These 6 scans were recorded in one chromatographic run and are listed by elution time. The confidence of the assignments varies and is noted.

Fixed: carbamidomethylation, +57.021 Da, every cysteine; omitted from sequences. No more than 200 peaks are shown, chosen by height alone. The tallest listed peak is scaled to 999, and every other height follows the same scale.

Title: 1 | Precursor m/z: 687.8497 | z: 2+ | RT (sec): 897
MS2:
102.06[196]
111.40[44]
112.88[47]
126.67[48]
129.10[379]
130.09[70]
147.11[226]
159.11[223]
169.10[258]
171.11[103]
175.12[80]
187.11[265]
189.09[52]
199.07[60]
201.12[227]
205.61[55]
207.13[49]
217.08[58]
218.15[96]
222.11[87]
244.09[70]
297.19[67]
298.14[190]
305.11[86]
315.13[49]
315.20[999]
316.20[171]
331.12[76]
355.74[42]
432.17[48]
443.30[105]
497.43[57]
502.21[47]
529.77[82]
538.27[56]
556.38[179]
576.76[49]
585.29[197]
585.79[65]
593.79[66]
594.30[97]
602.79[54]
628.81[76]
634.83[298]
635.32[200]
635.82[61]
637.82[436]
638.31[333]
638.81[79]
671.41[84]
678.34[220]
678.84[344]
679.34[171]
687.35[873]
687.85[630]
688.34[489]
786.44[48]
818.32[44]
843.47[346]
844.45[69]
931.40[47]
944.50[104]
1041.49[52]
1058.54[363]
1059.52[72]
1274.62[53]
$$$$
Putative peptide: VSENTGDDLKPAK via the M+1 peak, 99%
Peak annotations: 315.20 y(3) | 687.35 precursor^2+ | 687.85 precursor^2+ M+1 | 637.82 y(12)^2+ | 129.10 y(1)-18 | 1058.54 y(10) | 843.47 y(8) | 678.84 precursor-17^2+ | 638.31 y(12)^2+ M+1 | 187.11 b(2) | 169.10 b(2)-18 | 201.12 y(2)-17 | 147.11 y(1) | 159.11 a(2) | 678.34 precursor-18^2+ | 585.29 y(11)-18^2+ | 102.06 imm E | 298.14 b(3)-18 | 556.38 y(5) | 679.34 precursor-17^2+ M+1 | 316.20 y(3) M+1 | 443.30 y(4) | 944.50 y(9) | 594.30 y(11)^2+ | 218.15 y(2) | 671.41 y(6) | 529.77 y(10)^2+ | 638.81 y(12)^2+ M+2 | 628.81 y(12)-18^2+ | 244.09 internal EN | 130.09 y(1)-17 | 297.19 y(3)-18 | 585.79 y(11)-18^2+ M+1 | 199.07 internal SE-18 | 217.08 internal SE | 1274.62 y(12) | 1041.49 b(10)-18 | 189.09 internal SE-28 | 786.44 y(7) | 432.17 internal SENT | 931.40 b(9) | 818.32 b(8)

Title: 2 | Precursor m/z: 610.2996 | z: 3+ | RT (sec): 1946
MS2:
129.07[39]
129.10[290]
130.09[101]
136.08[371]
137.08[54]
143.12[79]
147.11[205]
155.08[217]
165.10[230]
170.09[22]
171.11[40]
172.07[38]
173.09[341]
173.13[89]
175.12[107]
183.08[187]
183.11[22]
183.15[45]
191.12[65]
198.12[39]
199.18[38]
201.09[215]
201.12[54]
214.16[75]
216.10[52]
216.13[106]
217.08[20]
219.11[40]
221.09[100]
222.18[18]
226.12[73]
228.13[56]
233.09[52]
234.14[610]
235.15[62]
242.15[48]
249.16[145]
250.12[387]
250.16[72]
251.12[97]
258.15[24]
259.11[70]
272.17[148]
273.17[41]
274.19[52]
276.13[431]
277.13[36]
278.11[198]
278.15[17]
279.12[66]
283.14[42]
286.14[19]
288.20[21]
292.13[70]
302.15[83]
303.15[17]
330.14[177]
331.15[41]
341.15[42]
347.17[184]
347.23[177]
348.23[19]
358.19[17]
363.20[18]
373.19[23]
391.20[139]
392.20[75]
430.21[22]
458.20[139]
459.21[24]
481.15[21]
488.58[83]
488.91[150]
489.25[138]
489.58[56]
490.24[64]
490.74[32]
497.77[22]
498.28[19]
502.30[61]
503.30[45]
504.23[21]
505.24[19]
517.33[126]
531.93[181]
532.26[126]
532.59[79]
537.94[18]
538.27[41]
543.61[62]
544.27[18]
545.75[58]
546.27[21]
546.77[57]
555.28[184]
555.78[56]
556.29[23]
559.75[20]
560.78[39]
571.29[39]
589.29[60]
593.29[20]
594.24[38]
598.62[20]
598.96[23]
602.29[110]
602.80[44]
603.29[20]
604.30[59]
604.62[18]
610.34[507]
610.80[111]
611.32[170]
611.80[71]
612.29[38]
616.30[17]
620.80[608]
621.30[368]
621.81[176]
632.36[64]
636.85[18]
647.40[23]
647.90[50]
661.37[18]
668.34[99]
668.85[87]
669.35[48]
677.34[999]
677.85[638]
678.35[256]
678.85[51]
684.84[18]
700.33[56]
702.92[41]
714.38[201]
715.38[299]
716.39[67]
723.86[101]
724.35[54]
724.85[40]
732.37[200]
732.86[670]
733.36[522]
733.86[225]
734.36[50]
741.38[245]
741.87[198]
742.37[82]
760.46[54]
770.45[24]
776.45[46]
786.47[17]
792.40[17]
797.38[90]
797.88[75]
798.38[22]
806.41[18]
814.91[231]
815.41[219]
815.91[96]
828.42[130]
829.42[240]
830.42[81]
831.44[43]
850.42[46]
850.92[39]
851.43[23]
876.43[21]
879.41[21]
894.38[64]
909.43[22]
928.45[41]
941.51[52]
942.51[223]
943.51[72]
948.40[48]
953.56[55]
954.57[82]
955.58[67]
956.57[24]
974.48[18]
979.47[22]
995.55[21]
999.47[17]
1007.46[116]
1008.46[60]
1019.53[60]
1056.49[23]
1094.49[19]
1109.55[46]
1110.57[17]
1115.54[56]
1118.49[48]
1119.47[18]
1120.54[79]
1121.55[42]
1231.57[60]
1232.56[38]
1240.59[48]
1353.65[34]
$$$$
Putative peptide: EAFQLMDHD(-h2o)KDGIISK, 45%; or EAFQLMD(-h2o)HDKDGIISK, 45%
The fragments leave the site open.
Peak annotations for the leading candidate: 677.34 y(12)^2+ | 732.86 y(13)-17^2+ | 677.85 y(12)^2+ M+1 | 234.14 y(2) | 620.80 y(11)^2+ | 733.36 y(13)-17^2+ M+1 | 276.13 internal FQ | 621.30 y(11)^2+ M+1 | 173.09 a(2) | 129.10 y(1)-18 | 678.35 y(12)^2+ M+2 | 741.38 y(13)^2+ | 814.91 y(14)^2+ | 733.86 y(13)-17^2+ M+2 | 815.41 y(14)^2+ M+1 | 201.09 b(2) | 147.11 y(1) | 732.37 y(13)-18^2+ | 741.87 y(13)^2+ M+1 | 183.08 b(2)-18 | 347.17 internal AFQ | 555.28 y(10)^2+ | 347.23 y(3) | 330.14 b(3)-18 | 621.81 y(11)^2+ M+2 | 458.20 b(4)-18 | 517.33 y(5) | 216.13 y(2)-18 | 130.09 y(1)-17 | 668.34 y(12)-18^2+ | 815.91 y(14)^2+ M+2 | 173.13 internal IS-28 | 668.85 y(12)-18^2+ M+1 | 742.37 y(13)^2+ M+2 | 143.12 internal GI-28 | 214.16 internal QL-28 | 226.12 internal D(-h2o)K | 191.12 internal AF-28 | 632.36 y(6) | 543.61 y(14)^3+ | 235.15 y(2) M+1 | 604.30 precursor-18^3+ | 546.77 y(10)-17^2+ | 555.78 y(10)^2+ M+1 | 760.46 y(7) | 201.12 internal IS | 678.85 y(12)^2+ M+3 | 734.36 y(13)-17^2+ M+3 | 669.35 y(12)-18^2+ M+2 | 1240.59 y(11) | 242.15 internal QL | 1109.55 y(10) | 341.15 internal D(-h2o)KD | 331.15 b(3)-18 M+1 | 171.11 internal GI | 219.11 internal AF | 198.12 internal D(-h2o)K-28 | 571.29 b(5)-18 | 277.13 internal FQ M+1 | 459.21 b(4)-18 M+1 | 373.19 internal QLM | 556.29 y(10)^2+ M+2 | 183.11 internal IS-18 | 497.77 y(9)^2+ | 481.15 internal MDHD(-h2o) | 286.14 internal DGI | 348.23 y(3) M+1 | 604.62 precursor-18^3+ M+1 | 1110.57 y(10) M+1

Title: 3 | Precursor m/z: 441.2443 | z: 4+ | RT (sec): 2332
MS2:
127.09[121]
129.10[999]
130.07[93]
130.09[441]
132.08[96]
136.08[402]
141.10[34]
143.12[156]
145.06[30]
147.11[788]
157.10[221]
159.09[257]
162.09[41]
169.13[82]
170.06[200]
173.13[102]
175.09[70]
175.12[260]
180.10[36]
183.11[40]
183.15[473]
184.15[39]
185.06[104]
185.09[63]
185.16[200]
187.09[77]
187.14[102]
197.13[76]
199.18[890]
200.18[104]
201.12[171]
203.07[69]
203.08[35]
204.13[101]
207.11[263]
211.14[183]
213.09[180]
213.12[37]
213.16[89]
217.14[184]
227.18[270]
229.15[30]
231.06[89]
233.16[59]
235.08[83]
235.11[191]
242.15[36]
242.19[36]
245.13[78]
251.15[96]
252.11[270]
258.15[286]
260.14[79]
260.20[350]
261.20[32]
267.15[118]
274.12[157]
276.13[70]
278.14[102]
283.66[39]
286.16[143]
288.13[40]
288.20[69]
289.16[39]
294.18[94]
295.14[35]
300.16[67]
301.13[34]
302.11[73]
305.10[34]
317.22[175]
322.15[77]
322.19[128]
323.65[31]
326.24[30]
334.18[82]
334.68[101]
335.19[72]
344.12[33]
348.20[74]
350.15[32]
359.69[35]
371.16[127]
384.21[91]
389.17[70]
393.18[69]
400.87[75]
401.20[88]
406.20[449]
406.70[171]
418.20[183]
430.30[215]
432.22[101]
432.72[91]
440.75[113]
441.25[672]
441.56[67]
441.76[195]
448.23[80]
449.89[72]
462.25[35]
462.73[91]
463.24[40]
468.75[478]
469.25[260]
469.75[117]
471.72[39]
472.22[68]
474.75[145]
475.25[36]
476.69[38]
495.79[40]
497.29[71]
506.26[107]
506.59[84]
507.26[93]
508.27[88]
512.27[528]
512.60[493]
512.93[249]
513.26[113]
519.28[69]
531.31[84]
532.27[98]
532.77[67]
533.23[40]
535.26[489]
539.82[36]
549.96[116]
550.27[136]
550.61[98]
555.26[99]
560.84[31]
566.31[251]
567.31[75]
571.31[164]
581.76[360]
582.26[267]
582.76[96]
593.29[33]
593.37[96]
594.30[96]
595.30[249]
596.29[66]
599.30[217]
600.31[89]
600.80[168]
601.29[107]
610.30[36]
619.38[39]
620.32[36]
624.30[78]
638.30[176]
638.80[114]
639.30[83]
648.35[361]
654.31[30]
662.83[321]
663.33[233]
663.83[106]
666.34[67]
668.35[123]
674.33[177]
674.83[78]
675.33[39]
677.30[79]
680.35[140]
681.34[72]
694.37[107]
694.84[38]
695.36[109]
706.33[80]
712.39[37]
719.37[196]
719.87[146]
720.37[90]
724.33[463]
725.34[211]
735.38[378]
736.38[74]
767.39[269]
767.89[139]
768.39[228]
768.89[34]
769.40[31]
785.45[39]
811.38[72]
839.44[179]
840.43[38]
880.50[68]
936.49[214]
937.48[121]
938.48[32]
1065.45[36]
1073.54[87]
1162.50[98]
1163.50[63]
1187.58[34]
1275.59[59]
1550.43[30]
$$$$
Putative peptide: ILPLHNHPDMYGLIK via the M+1 peak, 99%
Peak annotations: 129.10 y(1)-18 | 199.18 a(2) | 147.11 y(1) | 512.27 y(13)^3+ | 512.60 y(13)^3+ M+1 | 468.75 y(8)^2+ | 130.09 y(1)-17 | 136.08 imm Y | 260.20 y(2) | 662.83 y(11)^2+ | 227.18 b(2) | 469.25 y(8)^2+ M+1 | 512.93 y(13)^3+ M+2 | 663.33 y(11)^2+ M+1 | 599.30 internal PLHNH | 430.30 y(4) | 936.49 y(8) | 719.37 y(12)^2+ | 839.44 y(7) | 719.87 y(12)^2+ M+1 | 937.48 y(8) M+1 | 469.75 y(8)^2+ M+2 | 549.96 y(14)^3+ | 513.26 y(13)^3+ M+3 | 663.83 y(11)^2+ M+2 | 200.18 a(2) M+1 | 187.14 y(3)^2+ | 594.30 y(10)^2+ | 593.37 y(5) | 720.37 y(12)^2+ M+2 | 600.31 internal PLHNH M+1 | 1073.54 y(9) | 334.18 internal YGL | 677.30 internal PDMYGL | 348.20 internal PLH | 389.17 internal HNH | 519.28 b(9)^2+ | 666.34 b(11)^2+ | 694.84 b(12)^2+ | 242.19 y(2)-18 | 462.25 internal PLHN | 1187.58 y(10) | 344.12 internal PDM | 350.15 internal HPD | 261.20 y(2) M+1 | 654.31 y(11)-17^2+

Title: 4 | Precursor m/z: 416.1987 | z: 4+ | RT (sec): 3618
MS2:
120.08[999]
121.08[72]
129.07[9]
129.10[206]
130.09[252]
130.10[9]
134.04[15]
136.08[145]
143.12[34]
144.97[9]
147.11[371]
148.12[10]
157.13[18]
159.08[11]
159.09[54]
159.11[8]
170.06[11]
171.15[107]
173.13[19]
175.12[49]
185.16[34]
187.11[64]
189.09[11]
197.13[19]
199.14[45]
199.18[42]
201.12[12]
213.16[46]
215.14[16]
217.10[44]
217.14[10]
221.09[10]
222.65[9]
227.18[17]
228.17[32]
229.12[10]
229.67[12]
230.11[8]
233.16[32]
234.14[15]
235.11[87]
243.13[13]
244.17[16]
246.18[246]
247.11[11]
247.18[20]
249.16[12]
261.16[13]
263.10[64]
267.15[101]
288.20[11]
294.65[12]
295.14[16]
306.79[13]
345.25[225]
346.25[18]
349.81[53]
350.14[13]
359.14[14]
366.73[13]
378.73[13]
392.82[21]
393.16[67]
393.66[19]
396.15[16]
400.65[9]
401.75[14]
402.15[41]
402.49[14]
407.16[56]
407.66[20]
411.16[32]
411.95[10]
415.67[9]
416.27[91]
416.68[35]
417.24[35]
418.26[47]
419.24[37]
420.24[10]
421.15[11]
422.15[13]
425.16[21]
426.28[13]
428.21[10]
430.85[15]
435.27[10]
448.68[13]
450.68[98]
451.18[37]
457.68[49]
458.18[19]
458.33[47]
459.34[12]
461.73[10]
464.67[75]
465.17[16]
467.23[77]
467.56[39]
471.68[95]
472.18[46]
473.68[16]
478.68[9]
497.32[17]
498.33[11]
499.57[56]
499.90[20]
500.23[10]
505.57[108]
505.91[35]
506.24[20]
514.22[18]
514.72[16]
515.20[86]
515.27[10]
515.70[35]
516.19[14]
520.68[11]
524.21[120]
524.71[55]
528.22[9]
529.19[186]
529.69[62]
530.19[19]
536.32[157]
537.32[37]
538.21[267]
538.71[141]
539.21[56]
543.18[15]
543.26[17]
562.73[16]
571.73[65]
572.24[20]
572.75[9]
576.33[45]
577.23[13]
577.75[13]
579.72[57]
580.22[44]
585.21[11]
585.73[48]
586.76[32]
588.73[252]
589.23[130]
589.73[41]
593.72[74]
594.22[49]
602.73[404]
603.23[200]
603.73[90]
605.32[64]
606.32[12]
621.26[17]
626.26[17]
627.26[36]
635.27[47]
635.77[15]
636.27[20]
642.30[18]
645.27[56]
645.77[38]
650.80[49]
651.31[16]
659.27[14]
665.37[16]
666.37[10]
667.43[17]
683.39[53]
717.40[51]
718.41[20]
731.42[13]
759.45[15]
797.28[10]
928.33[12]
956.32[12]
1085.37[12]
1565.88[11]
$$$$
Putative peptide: FDVSQYAPEEIVVK and a calcium ion in place of two protons (+37.947 Da), position not fixed by the fragments, 90%
Peak annotations: 120.08 imm F | 147.11 y(1) | 130.09 y(1)-17 | 246.18 y(2) | 345.25 y(3) | 129.10 y(1)-18 | 136.08 imm Y | 235.11 a(2) | 121.08 imm F M+1 | 263.10 b(2) | 650.80 y(11)^2+ | 458.33 y(4) | 228.17 y(2)-18 | 247.18 y(2) M+1 | 173.13 y(3)^2+ | 346.25 y(3) M+1 | 642.30 y(11)-17^2+ | 543.26 y(9)^2+ | 651.31 y(11)^2+ M+1 | 459.34 y(4) M+1 | 229.67 y(4)^2+ | 148.12 y(1) M+1 | 411.95 precursor-17^4+ | 461.73 y(8)^2+ | 130.10 y(1)-18 M+1

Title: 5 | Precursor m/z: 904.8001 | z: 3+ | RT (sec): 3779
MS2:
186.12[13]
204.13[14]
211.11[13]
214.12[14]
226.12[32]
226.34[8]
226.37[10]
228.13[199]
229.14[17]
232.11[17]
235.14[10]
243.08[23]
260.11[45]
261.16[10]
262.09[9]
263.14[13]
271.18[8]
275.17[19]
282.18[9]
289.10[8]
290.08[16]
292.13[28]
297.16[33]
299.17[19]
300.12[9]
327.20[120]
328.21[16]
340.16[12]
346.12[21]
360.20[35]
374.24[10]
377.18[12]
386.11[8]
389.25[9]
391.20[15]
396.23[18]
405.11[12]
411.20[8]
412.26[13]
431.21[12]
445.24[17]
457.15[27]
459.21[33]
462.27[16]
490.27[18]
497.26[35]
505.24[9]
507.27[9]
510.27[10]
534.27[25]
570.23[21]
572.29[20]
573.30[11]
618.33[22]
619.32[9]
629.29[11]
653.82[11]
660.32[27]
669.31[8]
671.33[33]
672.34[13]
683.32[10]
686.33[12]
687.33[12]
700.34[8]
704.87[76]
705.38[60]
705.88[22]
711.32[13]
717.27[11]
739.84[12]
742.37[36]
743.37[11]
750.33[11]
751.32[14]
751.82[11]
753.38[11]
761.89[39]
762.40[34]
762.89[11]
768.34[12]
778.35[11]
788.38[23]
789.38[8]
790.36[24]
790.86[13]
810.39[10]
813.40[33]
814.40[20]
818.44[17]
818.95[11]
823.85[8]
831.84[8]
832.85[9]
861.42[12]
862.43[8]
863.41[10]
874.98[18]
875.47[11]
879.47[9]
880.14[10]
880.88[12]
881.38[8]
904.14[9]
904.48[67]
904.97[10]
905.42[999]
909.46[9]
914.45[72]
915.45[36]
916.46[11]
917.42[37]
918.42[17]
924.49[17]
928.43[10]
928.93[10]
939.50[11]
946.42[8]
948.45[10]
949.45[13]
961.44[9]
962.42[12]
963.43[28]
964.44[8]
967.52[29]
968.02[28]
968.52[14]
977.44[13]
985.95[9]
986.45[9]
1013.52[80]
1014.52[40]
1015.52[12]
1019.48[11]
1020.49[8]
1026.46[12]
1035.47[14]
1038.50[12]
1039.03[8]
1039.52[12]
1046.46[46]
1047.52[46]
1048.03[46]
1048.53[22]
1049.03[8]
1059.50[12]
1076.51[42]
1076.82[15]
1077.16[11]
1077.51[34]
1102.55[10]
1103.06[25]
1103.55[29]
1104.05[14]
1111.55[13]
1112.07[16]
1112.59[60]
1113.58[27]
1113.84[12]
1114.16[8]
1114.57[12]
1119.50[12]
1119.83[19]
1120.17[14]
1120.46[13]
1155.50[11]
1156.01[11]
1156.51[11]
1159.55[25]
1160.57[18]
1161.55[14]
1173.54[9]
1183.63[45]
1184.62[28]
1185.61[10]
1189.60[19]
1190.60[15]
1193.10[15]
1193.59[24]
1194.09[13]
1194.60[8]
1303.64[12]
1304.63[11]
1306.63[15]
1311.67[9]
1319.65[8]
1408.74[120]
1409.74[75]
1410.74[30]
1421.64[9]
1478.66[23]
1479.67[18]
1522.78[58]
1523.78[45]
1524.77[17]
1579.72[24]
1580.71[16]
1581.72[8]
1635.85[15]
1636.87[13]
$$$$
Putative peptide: LNVYQCGGALINPQAVVTAAHCVAGK via the M+1 peak, 99%
Peak annotations: 228.13 b(2) | 327.20 b(3) | 1408.74 y(14) | 1013.52 y(10) | 704.87 y(14)^2+ | 1409.74 y(14) M+1 | 914.45 y(9) | 705.38 y(14)^2+ M+1 | 1112.59 y(11) | 1522.78 y(15) | 1523.78 y(15) M+1 | 1183.63 y(12) | 260.11 internal CV | 1076.51 b(10) | 1014.52 y(10) M+1 | 761.89 y(15)^2+ | 742.37 y(7) | 915.45 y(9) M+1 | 762.40 y(15)^2+ M+1 | 1077.51 b(10) M+1 | 671.33 y(6) | 813.40 y(8) | 297.16 internal PQA | 226.12 internal PQ | 1410.74 y(14) M+2 | 1103.55 y(22)-17^2+ M+1 | 967.52 y(20)^2+ | 963.43 b(9) | 968.02 y(20)^2+ M+1 | 1184.62 y(12) M+1 | 292.13 internal YQ | 534.27 y(5) | 1103.06 y(22)-17^2+ | 1193.59 y(23)^2+ M+1 | 705.88 y(14)^2+ M+2 | 618.33 b(5) | 346.12 internal QCG | 275.17 y(3) | 299.17 internal QAV | 1189.60 b(11) | 1160.57 b(22)-18^2+ | 490.27 b(4) | 874.98 y(17)^2+ | 818.44 y(16)^2+ | 232.11 internal CV-28 | 229.14 b(2) M+1 | 328.21 b(3) M+1 | 1112.07 y(22)^2+ M+1 | 462.27 a(4) | 1190.60 b(11) M+1 | 1635.85 y(16) | 391.20 internal VYQ | 1193.10 y(23)^2+ | 214.12 internal NV | 204.13 y(2) | 968.52 y(20)^2+ M+2 | 1104.05 y(22)-17^2+ M+2 | 211.11 b(2)-17 | 412.26 internal ALIN | 1111.55 y(22)^2+ | 263.14 internal VY | 1194.09 y(23)^2+ M+2 | 186.12 y(2)-18 | 1303.64 b(12) | 1059.50 b(10)-17 | 377.18 internal NVY | 1015.52 y(10) M+2 | 340.16 internal NPQ | 743.37 y(7) M+1 | 875.47 y(17)^2+ M+1 | 818.95 y(16)^2+ M+1 | 753.38 y(15)-17^2+ | 916.46 y(9) M+2 | 235.14 internal VY-28 | 374.24 y(4) | 505.24 internal NVYQ | 1311.67 y(13) | 1039.03 y(21)-17^2+ | 964.44 b(9) M+1 | 289.10 internal QC | 411.20 internal NPQA | 1194.60 y(23)^2+ M+3

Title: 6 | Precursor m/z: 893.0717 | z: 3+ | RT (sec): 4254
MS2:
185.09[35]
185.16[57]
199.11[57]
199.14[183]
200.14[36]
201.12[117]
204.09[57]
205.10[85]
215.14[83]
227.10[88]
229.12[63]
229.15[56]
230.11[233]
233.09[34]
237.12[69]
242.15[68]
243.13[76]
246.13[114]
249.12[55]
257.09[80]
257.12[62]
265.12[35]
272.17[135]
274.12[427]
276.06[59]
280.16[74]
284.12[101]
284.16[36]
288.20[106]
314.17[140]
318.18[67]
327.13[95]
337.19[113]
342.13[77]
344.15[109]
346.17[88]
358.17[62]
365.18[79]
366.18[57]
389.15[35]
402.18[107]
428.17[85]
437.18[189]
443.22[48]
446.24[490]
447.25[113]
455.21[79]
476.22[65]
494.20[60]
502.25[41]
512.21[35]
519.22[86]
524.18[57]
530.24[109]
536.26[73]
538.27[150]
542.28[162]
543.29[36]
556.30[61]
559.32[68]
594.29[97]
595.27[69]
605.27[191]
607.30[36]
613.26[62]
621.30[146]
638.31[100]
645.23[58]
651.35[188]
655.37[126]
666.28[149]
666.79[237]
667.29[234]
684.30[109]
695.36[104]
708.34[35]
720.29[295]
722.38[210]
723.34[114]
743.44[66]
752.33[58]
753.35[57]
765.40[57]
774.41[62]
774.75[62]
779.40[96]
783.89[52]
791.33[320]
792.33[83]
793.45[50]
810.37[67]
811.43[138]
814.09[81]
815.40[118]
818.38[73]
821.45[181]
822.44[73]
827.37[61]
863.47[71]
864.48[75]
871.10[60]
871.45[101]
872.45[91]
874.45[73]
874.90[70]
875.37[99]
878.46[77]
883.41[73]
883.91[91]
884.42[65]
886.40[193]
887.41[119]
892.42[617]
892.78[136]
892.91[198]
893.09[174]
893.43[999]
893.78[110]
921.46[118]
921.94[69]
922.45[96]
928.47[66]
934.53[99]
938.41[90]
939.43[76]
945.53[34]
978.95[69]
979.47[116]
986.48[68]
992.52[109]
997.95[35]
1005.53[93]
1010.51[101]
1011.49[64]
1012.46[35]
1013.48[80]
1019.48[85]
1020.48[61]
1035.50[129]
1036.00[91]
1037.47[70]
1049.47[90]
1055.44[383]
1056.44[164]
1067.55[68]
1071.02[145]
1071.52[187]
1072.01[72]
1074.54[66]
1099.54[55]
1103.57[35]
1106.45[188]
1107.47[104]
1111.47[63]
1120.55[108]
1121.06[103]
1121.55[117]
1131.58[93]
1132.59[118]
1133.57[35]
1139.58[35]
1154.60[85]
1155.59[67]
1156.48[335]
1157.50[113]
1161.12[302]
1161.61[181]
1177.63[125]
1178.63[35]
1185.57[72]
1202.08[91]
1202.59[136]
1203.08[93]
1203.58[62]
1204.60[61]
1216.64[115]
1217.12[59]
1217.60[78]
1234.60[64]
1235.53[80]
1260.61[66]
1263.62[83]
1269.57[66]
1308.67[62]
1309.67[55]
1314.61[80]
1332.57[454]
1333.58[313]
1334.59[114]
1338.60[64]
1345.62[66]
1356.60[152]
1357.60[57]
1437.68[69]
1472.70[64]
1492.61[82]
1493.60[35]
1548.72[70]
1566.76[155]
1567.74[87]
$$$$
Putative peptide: GGFSYTAPDNTPISLTYTADEN(-nh3)GFR, 35%
Peak annotations: 1055.44 y(9) | 1156.48 y(10) | 791.33 y(7) | 720.29 y(6) | 605.27 y(5) | 1056.44 y(9) M+1 | 1356.60 y(12) | 666.28 b(7)-18 | 1157.50 y(10) M+1 | 684.30 b(7) | 519.22 y(9)-18^2+ | 792.33 y(7) M+1 | 1548.72 y(14)-18 | 1269.57 y(11) | 476.22 y(4) | 1338.60 y(12)-18 | 1111.47 b(11) | 613.26 b(6) | 494.20 b(5)-18 | 1357.60 y(12) M+1 | 512.21 b(5)

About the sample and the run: This sample is of Psylliodes chrysocephalus origin. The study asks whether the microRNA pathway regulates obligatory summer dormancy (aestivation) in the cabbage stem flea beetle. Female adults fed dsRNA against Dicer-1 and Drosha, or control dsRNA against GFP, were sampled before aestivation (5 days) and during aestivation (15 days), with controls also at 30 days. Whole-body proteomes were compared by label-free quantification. The sample: material: whole body, adult females (pool of 4). Enzymatic digestion was performed using trypsin. Fragmentation was carried out by HCD, with Q Exactive as the instrument.